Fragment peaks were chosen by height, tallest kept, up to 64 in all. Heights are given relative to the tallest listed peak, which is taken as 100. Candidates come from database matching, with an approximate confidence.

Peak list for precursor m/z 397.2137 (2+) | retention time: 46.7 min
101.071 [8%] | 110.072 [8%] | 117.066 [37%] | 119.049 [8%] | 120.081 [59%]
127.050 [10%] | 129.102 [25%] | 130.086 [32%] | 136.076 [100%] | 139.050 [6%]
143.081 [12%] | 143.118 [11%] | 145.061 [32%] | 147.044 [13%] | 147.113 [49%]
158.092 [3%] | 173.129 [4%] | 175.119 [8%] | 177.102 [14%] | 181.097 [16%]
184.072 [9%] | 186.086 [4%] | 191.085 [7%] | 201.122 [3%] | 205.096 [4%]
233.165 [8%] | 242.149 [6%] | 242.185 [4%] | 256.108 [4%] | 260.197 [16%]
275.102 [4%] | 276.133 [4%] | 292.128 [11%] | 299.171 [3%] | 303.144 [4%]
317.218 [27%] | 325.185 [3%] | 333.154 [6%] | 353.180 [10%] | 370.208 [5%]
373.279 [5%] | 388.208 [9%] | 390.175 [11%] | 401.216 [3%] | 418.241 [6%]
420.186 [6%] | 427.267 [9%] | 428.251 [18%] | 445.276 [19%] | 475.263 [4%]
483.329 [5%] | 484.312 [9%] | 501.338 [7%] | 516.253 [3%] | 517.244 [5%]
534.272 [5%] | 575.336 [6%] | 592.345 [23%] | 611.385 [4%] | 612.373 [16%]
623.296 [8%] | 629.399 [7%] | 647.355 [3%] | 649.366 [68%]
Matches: {"GSGFQGLK": 0.99}
PTMs: none
Elemental formula: C35H56N10O11
Calculated mass: 792.4130 Da
Precursor mass error: -0.2 ppm
Explained intensity: 61%
Bonds covered: 6 of 7
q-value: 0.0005
Species: Mus musculus
Order taken from the database: G1-S2
Peak annotations: 101.071 Q immonium; 117.066 a2; 120.081 F immonium; 127.050 b2-H2O; 129.102 y1-H2O; 130.086 y1-NH3; 145.061 b2; 147.113 y1; 158.092 QG-CO internal; 177.102 GF-CO internal; 184.072 b3-H2O; 186.086 QG internal; 205.096 GF internal; 242.185 y2-H2O; 260.197 y2; 276.133 FQ internal; 292.128 SGF internal; 299.171 QGL internal; 317.218 y3; 325.185 y6^2; 333.154 GFQ internal; 388.208 parent-H2O^2; 390.175 GFQG internal; 420.186 SGFQ internal; 427.267 y4-H2O; 428.251 y4-NH3; 445.276 y4; 592.345 y5; 649.366 y6

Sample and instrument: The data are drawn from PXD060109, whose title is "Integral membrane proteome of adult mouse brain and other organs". Source species: Mus musculus. Enzyme used for proteolysis: trypsin.